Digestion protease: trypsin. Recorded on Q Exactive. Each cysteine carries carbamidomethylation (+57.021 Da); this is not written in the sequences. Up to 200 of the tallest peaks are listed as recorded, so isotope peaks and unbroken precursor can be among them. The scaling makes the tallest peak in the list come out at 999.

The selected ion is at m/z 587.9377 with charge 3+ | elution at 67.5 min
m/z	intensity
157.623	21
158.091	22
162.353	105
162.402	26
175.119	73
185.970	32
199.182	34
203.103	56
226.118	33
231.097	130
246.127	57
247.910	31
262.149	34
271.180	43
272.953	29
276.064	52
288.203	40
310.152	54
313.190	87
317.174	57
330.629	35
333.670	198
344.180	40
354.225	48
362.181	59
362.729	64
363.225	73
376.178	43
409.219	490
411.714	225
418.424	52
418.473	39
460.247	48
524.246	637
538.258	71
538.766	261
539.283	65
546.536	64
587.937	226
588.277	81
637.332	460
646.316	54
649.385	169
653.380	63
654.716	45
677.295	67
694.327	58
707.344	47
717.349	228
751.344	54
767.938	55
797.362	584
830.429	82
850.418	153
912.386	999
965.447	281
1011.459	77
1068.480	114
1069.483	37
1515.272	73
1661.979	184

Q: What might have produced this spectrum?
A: KRS(+79.97)EIGVDCLDFSR [very high]

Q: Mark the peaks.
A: 912.386 -> y7, 524.246 -> y4, 797.362 -> y6, 409.219 -> y3, 637.332 -> y5, 965.447 -> b8, 587.937 -> p(3+), 850.418 -> b7, 1068.480 -> y9, 588.277 -> p(3+)+i, 1011.459 -> y8, 175.119 -> y1, 677.295 -> b11(2+), 653.380 -> b6-H3PO4, 694.327 -> b5, 751.344 -> b6, 276.064 -> int DC, 354.225 -> b3-H3PO4, 376.178 -> b6(2+), 1069.483 -> y9+i, 262.149 -> y2, 158.091 -> y1-NH3